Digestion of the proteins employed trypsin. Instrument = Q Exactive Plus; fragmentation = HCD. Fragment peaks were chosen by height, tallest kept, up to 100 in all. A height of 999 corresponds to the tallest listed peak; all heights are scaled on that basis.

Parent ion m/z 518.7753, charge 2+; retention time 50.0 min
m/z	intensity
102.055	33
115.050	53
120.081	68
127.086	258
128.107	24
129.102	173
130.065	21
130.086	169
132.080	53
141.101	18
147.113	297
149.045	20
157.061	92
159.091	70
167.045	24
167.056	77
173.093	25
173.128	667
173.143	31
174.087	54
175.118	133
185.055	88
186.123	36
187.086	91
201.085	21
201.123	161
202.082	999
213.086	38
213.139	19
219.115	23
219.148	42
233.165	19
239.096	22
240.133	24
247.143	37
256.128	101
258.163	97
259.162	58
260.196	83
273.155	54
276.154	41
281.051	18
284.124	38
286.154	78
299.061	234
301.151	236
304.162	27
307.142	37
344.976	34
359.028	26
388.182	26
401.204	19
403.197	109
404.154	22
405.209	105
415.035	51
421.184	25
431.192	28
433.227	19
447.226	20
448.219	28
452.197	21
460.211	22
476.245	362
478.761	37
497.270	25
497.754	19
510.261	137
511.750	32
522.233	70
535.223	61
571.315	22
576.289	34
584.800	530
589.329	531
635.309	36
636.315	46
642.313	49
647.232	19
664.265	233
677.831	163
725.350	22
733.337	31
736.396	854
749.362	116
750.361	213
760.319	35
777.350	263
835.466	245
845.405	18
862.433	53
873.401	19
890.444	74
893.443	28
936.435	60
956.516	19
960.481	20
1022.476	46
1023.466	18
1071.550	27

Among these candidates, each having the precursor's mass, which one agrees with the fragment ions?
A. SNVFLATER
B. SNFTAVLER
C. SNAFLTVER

A.

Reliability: confident, 99%
Fragment ions: 202.082: b2, 736.396: y6, 589.329: y5, 476.245: y4, 835.466: y7, 301.151: b3, 510.261: prec-NH3++, 175.118: y1, 405.209: y3, 185.055: b2-NH3, 286.154: y2-H2O, 120.081: F immonium, 273.155: a3, 174.087: a2, 862.433: b8, 219.148: VF-CO internal, 284.124: b3-NH3, 247.143: VF internal, 102.055: E immonium, 431.192: b4-NH3, 448.219: b4, 304.162: y2, 388.182: y3-NH3, 173.093: AT internal, 571.315: y5-H2O, 845.405: b8-NH3